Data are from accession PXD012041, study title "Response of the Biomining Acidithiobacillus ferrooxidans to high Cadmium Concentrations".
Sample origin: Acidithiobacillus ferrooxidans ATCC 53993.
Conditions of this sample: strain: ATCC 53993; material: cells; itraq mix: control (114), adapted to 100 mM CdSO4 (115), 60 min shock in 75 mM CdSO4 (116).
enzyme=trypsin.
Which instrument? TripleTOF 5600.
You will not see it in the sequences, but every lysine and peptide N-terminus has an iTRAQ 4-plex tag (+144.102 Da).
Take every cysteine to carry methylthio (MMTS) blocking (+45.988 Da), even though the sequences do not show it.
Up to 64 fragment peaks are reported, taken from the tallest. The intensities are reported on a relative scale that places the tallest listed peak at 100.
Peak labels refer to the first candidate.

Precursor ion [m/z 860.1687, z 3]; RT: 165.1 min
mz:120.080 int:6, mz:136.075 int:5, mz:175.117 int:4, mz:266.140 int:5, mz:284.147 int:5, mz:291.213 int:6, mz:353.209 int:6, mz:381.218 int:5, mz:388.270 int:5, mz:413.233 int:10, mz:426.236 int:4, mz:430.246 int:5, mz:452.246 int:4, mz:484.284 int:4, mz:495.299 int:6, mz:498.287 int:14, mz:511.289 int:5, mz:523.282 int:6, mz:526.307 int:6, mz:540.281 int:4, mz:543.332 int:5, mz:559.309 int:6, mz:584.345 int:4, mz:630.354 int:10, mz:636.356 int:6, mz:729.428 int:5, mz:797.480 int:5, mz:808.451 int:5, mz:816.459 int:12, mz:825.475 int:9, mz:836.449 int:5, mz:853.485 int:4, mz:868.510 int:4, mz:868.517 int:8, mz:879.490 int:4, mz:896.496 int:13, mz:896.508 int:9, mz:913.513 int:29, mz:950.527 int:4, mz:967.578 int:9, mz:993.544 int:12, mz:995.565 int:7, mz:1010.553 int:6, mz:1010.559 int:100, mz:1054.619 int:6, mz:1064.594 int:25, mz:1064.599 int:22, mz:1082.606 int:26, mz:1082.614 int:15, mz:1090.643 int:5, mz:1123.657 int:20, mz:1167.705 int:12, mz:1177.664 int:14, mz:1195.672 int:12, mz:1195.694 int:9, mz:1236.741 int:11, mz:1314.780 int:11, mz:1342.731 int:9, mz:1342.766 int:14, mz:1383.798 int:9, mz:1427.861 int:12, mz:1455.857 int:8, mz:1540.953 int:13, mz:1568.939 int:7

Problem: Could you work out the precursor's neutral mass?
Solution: The neutral mass is 2577.484 Da, from (m/z − 1.00728) × 3.

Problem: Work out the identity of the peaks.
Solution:
m/z 120.08: Imm-F
m/z 175.12: y1
m/z 413.23: b6^2
m/z 426.24: int(PSVAA)
m/z 430.25: b2
m/z 498.29: b8^2
m/z 526.31: b3-NH3
m/z 540.28: int(PGQAVS)
m/z 543.33: b3
m/z 559.31: y5
m/z 630.35: y6
m/z 729.43: y7
m/z 797.48: a6
m/z 808.45: b6-NH3
m/z 816.46: y8
m/z 825.48: b6
m/z 868.51: y17-H2O^2
m/z 879.49: b7-NH3
m/z 896.50: y9-NH3
m/z 896.51: b7
m/z 913.51: y9
m/z 967.58: a8
m/z 993.54: y10-NH3
m/z 995.57: b8
m/z 1010.56: y10
m/z 1054.62: a9
m/z 1064.60: b9-H2O
m/z 1082.61: b9
m/z 1123.66: y11
m/z 1177.66: b10-H2O
m/z 1195.69: b10
m/z 1236.74: y12
m/z 1342.77: b11
m/z 1383.80: y13
m/z 1455.86: b12
m/z 1568.94: b13

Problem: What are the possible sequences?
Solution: ERLPGQAVSIFILPPSVAALAER
Conf.: confident, 99%

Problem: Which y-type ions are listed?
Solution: y1, y5, y6, y7, y8, y9, y10, y11, y12 and y13.

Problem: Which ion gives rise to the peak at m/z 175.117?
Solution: m/z 175.117 represents y1, namely the last residue (R), charge 1+.

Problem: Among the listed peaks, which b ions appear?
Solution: b2, b3, b6, b7, b8, b9, b10, b11, b12 and b13.

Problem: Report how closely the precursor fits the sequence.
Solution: Using the theoretical m/z of 860.1661, one obtains an error of +3.0 ppm.